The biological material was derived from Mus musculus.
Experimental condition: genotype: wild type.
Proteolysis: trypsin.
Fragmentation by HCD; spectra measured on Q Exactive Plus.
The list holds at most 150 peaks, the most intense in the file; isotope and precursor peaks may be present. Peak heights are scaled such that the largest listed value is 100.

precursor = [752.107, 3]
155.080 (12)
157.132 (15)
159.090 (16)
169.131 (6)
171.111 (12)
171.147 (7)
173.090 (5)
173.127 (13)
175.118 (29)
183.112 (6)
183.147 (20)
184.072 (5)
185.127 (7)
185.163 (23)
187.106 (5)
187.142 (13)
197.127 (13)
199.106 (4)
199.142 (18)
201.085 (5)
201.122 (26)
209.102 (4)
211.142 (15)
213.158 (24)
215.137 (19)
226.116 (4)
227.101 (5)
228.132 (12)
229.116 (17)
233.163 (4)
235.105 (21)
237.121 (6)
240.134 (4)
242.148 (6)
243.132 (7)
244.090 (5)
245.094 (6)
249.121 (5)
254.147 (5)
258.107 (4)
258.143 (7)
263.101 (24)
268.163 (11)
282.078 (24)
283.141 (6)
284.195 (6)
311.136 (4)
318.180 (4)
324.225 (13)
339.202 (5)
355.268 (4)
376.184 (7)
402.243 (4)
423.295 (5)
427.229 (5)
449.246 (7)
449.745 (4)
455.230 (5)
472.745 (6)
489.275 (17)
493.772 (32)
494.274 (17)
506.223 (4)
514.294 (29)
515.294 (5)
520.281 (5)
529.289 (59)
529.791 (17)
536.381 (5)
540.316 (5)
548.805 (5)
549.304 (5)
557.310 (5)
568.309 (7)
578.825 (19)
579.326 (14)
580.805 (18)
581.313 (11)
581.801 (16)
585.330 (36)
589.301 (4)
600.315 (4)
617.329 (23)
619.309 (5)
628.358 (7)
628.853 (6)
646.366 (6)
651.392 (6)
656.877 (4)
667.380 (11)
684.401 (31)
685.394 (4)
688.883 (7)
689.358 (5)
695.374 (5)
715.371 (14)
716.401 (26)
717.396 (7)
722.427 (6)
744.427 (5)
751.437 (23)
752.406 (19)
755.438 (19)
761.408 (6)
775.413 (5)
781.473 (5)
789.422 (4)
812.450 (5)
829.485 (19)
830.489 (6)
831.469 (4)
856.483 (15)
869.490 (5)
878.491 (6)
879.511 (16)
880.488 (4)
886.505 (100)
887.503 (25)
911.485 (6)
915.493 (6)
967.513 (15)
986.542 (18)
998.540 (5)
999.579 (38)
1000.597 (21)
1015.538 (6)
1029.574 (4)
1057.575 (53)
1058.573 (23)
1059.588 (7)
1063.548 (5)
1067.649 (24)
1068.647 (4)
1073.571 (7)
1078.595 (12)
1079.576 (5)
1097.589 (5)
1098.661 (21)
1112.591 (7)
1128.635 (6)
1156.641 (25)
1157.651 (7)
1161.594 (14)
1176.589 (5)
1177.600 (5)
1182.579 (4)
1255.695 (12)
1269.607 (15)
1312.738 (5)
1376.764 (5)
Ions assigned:
y1: 175.118
y3: 402.243
y4: 489.275
y5: 617.329
y6: 716.401
y7: 829.485
y8: 886.505
y10: 1098.661
b8: 915.493
b9: 986.542
b9++: 493.772
b10: 1057.575
b10++: 529.289
b11: 1156.641
b11++: 578.825
b12++: 628.358
y7-NH3: 812.450
b8-H2O++: 449.246
b10-H2O++: 520.281
a8: 887.503
a10: 1029.574
int(AAV): 242.148
int(LPG): 268.163
int(LGL): 284.195
b8-H2O++ isotope: 449.745
b9++ isotope: 494.274
b10++ isotope: 529.791
b11++ isotope: 579.326
y7 isotope: 830.489
b10 isotope: 1058.573
b11 isotope: 1157.651
Proposed sequence: RLPGQYSLAAVVLGLVQSLNR
Confidence in the match: very strong
Chemical formula: C101H172N30O28
Theoretical neutral mass: 2253.2957 Da
Matched intensity: 34%
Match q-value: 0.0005
Protein: Adenylate cyclase type 8 (Adcy8, P97490)
Location: 1183-1203